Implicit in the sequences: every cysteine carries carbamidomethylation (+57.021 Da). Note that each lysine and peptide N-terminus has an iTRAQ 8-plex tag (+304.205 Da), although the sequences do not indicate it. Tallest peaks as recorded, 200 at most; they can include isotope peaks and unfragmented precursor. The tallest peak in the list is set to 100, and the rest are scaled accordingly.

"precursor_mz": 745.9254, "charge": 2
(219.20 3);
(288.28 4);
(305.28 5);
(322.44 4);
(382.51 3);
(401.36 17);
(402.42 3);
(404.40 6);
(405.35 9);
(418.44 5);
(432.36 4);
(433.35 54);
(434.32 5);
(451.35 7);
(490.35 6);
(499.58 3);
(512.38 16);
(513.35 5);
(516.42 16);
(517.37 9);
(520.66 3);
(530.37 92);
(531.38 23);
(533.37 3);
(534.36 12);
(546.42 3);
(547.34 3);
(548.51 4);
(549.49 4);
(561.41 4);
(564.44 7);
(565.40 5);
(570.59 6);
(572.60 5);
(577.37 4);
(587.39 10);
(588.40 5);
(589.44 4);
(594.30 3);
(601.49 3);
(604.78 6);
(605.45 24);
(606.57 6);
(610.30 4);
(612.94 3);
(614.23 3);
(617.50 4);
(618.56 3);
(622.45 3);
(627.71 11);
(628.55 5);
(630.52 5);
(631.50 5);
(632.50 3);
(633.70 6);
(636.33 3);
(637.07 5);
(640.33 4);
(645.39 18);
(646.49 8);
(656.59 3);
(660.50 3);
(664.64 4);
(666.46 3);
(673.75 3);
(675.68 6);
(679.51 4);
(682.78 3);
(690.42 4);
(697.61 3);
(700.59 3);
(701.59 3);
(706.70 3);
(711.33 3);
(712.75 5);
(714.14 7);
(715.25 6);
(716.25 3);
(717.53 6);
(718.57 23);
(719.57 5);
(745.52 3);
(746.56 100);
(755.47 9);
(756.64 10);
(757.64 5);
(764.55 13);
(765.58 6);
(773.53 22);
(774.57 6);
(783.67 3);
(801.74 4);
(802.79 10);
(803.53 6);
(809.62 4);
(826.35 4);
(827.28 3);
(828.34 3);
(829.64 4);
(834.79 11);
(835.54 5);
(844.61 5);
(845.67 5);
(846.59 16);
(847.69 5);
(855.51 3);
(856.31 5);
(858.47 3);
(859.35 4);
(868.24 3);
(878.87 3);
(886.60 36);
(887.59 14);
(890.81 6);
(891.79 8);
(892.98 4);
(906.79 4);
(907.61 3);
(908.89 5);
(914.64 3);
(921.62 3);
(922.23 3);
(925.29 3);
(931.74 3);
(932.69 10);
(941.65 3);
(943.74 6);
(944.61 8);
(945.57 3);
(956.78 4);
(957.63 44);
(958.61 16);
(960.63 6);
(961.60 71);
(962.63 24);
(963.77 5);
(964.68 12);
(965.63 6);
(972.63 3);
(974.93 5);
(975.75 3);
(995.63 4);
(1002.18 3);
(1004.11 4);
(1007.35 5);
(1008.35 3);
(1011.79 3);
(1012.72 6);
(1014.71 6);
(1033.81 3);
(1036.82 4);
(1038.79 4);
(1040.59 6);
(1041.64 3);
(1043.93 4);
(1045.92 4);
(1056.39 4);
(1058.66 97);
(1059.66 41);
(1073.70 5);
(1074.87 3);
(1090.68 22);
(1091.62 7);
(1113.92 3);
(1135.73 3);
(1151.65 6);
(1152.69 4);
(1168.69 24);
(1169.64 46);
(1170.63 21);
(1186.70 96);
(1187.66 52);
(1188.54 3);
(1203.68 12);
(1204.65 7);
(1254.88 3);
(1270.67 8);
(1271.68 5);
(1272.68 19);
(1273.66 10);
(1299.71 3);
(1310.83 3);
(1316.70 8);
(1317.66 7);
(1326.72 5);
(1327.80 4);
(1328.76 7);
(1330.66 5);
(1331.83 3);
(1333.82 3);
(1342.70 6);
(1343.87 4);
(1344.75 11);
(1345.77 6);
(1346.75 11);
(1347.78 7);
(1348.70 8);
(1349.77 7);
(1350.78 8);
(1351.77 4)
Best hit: QTALQDELLR [0.99]
Modifications: only the fixed ones; Calculated mass: 1489.8407 Da; Mass error: -3.0 ppm; Backbone bonds with an ion: 9 of 9; Precursor neutral mass: 1489.836 Da
Fragment ions: 288.28 y2, 401.36 y3, 402.42 y3 isotope, 405.35 a1, 433.35 b1, 434.32 b1 isotope, 512.38 y4-H2O, 516.42 b2-H2O, 530.37 y4, 531.38 y4 isotope, 534.36 b2, 587.39 b3-H2O, 605.45 b3, 606.57 b3 isotope, 645.39 y5, 646.49 y5 isotope, 700.59 b4-H2O, 701.59 b4-NH3, 718.57 b4, 719.57 b4 isotope, 755.47 y6-H2O, 773.53 y6, 774.57 y6 isotope, 846.59 b5, 847.69 b5 isotope, 886.60 y7, 887.59 y7 isotope, 944.61 b6-NH3, 945.57 b6-NH3 isotope, 957.63 y8, 958.61 y8 isotope, 961.60 b6, 962.63 b6 isotope, 1058.66 y9, 1059.66 y9 isotope, 1090.68 b7, 1091.62 b7 isotope, 1186.70 b8-NH3, 1187.66 b8-NH3 isotope, 1203.68 b8, 1204.65 b8 isotope, 1316.70 b9, 1317.66 b9 isotope

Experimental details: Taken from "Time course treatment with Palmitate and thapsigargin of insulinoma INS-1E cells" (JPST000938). The sample under study is from Rattus rattus. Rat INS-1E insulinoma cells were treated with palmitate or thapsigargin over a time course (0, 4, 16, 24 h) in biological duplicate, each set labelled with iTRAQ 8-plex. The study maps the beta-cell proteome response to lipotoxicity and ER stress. The digesting enzyme was trypsin. Fragmentation: CID; instrument: LTQ Orbitrap Velos. Fragments were measured at unit resolution, so match them within 0.5 m/z.